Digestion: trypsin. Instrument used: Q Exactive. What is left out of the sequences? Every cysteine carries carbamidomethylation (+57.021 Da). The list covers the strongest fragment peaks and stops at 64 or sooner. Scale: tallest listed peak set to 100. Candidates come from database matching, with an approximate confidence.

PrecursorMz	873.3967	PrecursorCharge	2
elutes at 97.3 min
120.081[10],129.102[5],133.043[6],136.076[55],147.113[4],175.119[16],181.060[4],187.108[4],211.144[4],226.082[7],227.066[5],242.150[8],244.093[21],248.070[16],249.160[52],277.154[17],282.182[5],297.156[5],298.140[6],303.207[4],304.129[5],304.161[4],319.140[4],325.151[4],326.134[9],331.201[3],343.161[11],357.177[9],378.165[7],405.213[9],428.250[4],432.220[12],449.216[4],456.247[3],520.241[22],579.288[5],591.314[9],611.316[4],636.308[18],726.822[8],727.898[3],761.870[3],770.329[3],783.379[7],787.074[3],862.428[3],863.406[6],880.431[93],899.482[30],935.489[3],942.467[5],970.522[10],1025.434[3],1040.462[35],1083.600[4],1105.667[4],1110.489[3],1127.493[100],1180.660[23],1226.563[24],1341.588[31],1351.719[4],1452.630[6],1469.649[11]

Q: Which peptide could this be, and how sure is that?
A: {"YLQDVSCPFGFQER": "fairly confident"}

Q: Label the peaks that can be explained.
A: y1 at 175.119, y2 at 304.161, y3 at 432.220, y4 at 579.288, y5 at 636.308, y6 at 783.379, y7 at 880.431, y8 at 1040.462, y9 at 1127.493, y10 at 1226.563, y11 at 1341.588, y12 at 1469.649, b2 at 277.154, b3 at 405.213, b4 at 520.241, b9 at 1110.489, y7-H2O at 862.428, y7-NH3 at 863.406, y12-NH3 at 1452.630, a2 at 249.160, int(VS) at 187.108, int(LQ) at 242.150, int(QD) at 244.093, int(SC) at 248.070, int(QDV) at 343.161, int(LQD) at 357.177, int(PFGF) at 449.216, int(LQDV) at 456.247, imm. F at 120.081, imm. C(cam) at 133.043, imm. Y at 136.076

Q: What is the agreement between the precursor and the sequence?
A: The deviation from the calculated m/z of 873.4012 is -5.2 ppm.